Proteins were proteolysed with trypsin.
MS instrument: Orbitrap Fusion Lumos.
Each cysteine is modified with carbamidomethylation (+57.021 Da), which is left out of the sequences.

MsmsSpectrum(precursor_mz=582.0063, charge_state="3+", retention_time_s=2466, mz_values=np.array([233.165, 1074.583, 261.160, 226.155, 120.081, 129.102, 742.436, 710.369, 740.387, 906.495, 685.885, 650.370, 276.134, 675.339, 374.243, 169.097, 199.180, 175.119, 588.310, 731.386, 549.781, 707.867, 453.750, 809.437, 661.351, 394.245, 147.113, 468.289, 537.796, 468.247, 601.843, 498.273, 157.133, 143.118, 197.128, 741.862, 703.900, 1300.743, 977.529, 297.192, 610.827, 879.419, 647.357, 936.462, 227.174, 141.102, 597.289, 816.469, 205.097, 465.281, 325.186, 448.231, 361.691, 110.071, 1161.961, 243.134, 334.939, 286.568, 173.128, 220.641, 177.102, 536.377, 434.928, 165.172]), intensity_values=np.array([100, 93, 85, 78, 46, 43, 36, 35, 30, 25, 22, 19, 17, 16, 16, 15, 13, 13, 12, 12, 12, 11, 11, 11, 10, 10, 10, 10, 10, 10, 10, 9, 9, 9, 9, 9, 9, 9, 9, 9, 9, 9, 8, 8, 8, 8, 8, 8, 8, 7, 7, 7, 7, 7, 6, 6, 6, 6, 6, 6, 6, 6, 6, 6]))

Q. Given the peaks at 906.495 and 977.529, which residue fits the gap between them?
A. gap=71.034; residue=alanine (A); residue mass=71.037

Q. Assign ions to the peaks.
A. 147.11 is y1 +K, 468.25 is y4 +SSF, 597.29 is y5 +E, 710.37 is y6 +L, 809.44 is y7 +V, 906.50 is y8 +P, 453.75 is y8++, 977.53 is y9 +A, 1074.58 is y10 +P, 537.80 is y10++, 601.84 is y11++ +K, 650.37 is y12++ +P, 685.89 is y13++ +A, 742.44 is y14++ +L, 261.16 is b2 +LF, 374.24 is b3 +L, 468.29 is b9++, 129.10 is y1-H2O, 233.17 is a2, 141.10 is internal AP-CO, 169.10 is internal AP, 197.13 is internal PV, 226.16 is internal PK, 243.13 is internal LE, 297.19 is internal APK, 394.25 is internal APKP, 120.08 is imm(F)

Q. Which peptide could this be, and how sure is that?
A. LFLAPKPAPVLESSFK
Probability correct: 99%